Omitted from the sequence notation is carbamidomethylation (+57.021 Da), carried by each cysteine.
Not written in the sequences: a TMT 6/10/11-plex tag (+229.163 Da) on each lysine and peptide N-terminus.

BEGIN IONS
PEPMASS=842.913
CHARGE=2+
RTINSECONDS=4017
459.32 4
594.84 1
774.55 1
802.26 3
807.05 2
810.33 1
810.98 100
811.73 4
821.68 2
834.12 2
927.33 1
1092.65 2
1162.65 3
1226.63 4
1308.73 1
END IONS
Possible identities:
1) M[Oxidation]SEGINFSDNLGR | 90%
PTMs: oxidation on M1 | Theoretical neutral mass: 1683.8089 Da | Matched intensity: 10% | Bonds covered: 3 of 12 | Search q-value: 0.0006 | Neutral mass: 1683.811 Da
Interpreted peaks: 459.32 (y4), 1092.65 (y10), 1308.73 (y12 +SE), 1226.63 (b9), 834.12 (p-18^2)

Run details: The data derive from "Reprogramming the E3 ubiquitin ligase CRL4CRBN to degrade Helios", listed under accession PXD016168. The analysed material came from Homo sapiens. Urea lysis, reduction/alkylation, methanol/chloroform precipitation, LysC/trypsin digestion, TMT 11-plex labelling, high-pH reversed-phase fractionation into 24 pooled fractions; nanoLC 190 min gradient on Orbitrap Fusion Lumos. Sample details: run type: fraction series; strain: Jurkat; material: cells; health: T-cell acute lymphoblastic leukemia cell line; time: 4 hours; tmt channels: vehicle (DMSO) x3, ALV1 1 µM, ALV2 1 µM; fraction: 16. enzyme=trypsin. Instrument = Orbitrap Fusion Lumos; fragmentation = CID. The fragment scans are low resolution (about ±0.5 m/z).